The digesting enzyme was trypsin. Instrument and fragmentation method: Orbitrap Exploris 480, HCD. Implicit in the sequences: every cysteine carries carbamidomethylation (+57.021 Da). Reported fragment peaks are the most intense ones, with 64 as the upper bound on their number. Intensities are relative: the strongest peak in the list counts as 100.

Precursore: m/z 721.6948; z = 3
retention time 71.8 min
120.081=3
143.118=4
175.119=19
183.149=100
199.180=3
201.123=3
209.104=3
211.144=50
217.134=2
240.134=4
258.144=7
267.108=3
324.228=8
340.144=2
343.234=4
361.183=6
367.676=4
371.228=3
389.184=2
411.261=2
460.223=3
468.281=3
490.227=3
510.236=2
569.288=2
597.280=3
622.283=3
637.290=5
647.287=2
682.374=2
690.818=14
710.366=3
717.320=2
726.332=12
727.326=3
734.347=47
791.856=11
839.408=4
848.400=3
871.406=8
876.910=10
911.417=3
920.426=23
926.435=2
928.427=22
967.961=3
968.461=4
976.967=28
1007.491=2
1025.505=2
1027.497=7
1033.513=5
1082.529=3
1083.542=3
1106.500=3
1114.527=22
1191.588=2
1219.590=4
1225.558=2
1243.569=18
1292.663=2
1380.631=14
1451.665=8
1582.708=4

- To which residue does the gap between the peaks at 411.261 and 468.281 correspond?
  A difference of 57.020 is observed; it matches glycine (G), residue mass 57.021.

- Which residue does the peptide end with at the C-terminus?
  It is arginine (R).

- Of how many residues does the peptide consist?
  Residues: 20.

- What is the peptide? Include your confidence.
  #1 PILSGIMAHESVGHPFEADR (prob. 99%)

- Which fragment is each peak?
  175.119  y1
361.183  y3
490.227  y4
637.290  y5
734.347  y6
367.676  y6²⁺
871.406  y7
928.427  y8
1027.497  y9
1114.527  y10
1243.569  y11
622.283  y11²⁺
1380.631  y12
690.818  y12²⁺
1451.665  y13
726.332  y13²⁺
1582.708  y14
791.856  y14²⁺
848.400  y15²⁺
876.910  y16²⁺
920.426  y17²⁺
976.967  y18²⁺
1033.513  y19²⁺
211.144  b2
324.228  b3
411.261  b4
468.281  b5
1292.663  b13
717.320  y6-NH3
1225.558  y11-H2O
967.961  y18-H2O²⁺
968.461  y18-NH3²⁺
183.149  a2
201.123  int LS
209.104  int AH
240.134  int LSG-H2O
258.144  int LSG
267.108  int HE
340.144  int MAH
371.228  int ILSG
389.184  int SGIM
120.081  immonium F